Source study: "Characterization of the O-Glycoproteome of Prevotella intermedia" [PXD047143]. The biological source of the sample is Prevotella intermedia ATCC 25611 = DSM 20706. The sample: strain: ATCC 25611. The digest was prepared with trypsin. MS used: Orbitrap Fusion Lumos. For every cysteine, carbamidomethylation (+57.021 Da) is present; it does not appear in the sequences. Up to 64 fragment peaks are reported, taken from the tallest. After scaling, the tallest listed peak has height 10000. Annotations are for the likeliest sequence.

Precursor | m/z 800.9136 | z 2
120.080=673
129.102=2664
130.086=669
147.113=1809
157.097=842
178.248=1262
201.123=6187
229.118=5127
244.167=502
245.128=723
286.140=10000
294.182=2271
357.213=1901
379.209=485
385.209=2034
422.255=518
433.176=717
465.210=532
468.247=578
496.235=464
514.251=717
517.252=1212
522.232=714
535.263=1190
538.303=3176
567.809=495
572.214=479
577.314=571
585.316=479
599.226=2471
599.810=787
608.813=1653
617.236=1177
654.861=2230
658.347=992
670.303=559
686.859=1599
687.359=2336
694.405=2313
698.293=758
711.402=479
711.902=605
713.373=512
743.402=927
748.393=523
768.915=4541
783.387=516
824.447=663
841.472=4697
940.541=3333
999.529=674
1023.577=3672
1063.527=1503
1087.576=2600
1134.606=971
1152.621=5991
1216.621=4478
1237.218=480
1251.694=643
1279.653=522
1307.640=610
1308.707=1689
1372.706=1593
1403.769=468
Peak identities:
147.113	y1 +K
294.182	y2 +F
538.303	y4 +PF
694.405	y5 +R
841.472	y6 +F
940.541	y7 +V
1087.576	y8 +M(ox)
1216.621	y9 +E
608.813	y9^2+
658.347	y10^2+ +V
1372.706	y11 +G
686.859	y11^2+
743.402	y12^2+ +L
229.118	b2 +DL
286.140	b3 +G
385.209	b4 +V
514.251	b5 +E
1063.527	b9
1307.640	b11 +PF
129.102	y1-18
130.086	y1-17
824.447	y6-17
1023.577	y8-64
1152.621	y9-64
599.810	y9-18^2+
1251.694	y10-64
1308.707	y11-64
654.861	y11-64^2+
711.402	y12-64^2+
999.529	b9-64
201.123	a2
357.213	a4
1279.653	a11
768.915	p-64^2+
157.097	int(GV)
245.128	int(PF)
433.176	int(GVEM(ox))
120.080	F immonium
687.359	y11^2+ iso1
711.902	y12-64^2+ iso1
Possible peptides:
1. DLGVEM(ox)VFRPFFK, firm, 99%
Mods: oxidation on M6
Monoisotopic mass: 1599.8119 Da
Mass error: +0.4 ppm
Share of listed intensity explained: 83%
Cleavages seen: 11 of 12